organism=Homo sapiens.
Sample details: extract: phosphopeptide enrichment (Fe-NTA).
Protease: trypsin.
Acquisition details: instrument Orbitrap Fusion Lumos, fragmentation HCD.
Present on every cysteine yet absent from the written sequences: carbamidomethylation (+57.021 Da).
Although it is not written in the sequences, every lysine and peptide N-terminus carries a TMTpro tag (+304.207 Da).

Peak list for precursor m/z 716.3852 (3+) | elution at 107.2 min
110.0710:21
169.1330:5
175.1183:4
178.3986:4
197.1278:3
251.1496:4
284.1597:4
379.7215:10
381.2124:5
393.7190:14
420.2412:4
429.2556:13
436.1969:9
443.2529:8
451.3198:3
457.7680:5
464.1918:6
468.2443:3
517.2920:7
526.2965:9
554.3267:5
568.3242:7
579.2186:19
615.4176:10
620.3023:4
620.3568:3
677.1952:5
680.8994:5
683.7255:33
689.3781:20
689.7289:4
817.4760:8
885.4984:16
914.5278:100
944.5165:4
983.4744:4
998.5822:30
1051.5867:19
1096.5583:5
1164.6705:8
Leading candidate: DSLS(+79.97)PVLHPSDLILTR (firm, 98%)
Modifications: phosphorylation on S4; Molecular formula: C86[13C]7H157N22[15N]2O31P; Precursor mass error: -1.0 ppm; Backbone bonds with an ion: 9 of 15; Taxon: Homo sapiens; Residues whose order the peaks leave open: S2-L3, P5-V6, S10-D11, L12-T15
Fragment matches:
175.1183 → y1
615.4176 → y5
817.4760 → y7
914.5278 → y8
457.7680 → y8++
1051.5867 → y9
526.2965 → y9++
1164.6705 → y10
680.8994 → y12++
420.2412 → b1
620.3568 → b3
983.4744 → b6
1096.5583 → b7
517.2920 → y9-H2O++
689.3781 → b4-H3PO4
885.4984 → b6-H3PO4
998.5822 → b7-H3PO4
568.3242 → b8-H3PO4++
683.7255 → prec-H3PO4+++
169.1330 → PV-CO internal
197.1278 → PV internal
251.1496 → LH internal
110.0710 → imm H